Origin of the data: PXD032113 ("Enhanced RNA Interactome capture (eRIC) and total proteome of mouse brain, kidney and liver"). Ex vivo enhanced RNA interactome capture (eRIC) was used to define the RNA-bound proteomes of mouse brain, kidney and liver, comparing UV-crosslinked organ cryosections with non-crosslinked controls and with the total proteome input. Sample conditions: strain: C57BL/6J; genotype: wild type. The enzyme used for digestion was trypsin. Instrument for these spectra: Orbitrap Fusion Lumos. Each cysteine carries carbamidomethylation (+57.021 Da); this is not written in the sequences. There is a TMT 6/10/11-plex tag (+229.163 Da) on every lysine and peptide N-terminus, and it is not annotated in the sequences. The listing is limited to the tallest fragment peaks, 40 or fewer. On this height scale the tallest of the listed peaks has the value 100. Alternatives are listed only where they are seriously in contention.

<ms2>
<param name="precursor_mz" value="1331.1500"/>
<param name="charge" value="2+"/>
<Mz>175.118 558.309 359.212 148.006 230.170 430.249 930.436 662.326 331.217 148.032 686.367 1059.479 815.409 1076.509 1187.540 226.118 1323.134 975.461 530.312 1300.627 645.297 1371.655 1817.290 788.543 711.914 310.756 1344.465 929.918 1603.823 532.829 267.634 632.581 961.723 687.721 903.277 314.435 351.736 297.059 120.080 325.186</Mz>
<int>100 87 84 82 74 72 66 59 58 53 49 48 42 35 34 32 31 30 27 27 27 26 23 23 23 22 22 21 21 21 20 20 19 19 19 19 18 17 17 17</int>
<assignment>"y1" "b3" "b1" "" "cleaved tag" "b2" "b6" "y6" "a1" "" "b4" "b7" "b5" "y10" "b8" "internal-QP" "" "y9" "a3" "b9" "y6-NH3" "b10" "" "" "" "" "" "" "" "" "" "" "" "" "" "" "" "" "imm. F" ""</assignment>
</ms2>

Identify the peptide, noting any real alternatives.
EAQQEDEQLATLTGQQPGAFDR
ID confidence: 99%

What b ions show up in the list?
b1, b2, b3, b4, b5, b6, b7, b8, b9 and b10.